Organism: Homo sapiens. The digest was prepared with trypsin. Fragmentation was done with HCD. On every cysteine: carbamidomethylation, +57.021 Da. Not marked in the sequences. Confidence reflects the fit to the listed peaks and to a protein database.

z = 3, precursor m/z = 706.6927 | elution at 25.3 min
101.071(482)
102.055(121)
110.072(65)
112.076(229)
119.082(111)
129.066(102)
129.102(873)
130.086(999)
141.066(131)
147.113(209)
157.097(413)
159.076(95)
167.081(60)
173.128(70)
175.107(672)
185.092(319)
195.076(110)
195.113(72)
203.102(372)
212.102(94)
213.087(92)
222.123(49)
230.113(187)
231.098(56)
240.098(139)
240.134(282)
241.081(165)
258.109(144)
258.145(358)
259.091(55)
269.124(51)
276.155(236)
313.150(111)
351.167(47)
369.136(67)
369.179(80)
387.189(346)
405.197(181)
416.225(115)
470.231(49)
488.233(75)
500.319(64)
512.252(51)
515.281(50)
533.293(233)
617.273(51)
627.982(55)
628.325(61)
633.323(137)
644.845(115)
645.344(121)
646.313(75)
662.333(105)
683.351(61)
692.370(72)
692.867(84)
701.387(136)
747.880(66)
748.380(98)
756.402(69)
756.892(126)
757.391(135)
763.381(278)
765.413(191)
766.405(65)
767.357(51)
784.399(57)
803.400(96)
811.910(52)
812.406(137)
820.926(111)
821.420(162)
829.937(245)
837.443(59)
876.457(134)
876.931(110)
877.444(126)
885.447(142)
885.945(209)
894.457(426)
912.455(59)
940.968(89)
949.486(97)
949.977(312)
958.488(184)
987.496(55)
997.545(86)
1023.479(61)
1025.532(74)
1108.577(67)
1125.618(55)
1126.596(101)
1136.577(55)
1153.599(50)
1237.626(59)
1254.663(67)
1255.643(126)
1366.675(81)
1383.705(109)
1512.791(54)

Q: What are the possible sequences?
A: TTQEEQLRQQITEKEEK (confidence 99%)

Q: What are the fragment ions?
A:
imm(Q) 101.071
imm(E) 102.055
y1-H2O 129.102
y1-NH3 130.086
y1 147.113
a2 175.107
b2-H2O 185.092
b2 203.102
int(TQ-H2O) 212.102
int(TE-H2O) 213.087
int(TQ) 230.113
int(TE) 231.098
int(QE-H2O) 240.098
int(EE-H2O) 241.081
int(QE) 258.109
y2-H2O 258.145
int(EE) 259.091
y2 276.155
b3-H2O 313.150
y3-H2O 387.189
y3 405.197
int(TEKE) 488.233
y4-H2O 515.281
y4 533.293
y10++ 644.845
y10++ isotope 645.344
y5 662.333
y11-NH3++ 692.867
y11++ 701.387
y6 763.381
y12++ 765.413
y13-H2O++ 820.926
y13-NH3++ 821.420
y13++ 829.937
y7 876.457
y14-H2O++ 885.447
y14-NH3++ 885.945
y14++ 894.457
y15-H2O++ 949.486
y15-NH3++ 949.977
y15++ 958.488
y8-NH3 987.496
y12-NH3 1512.791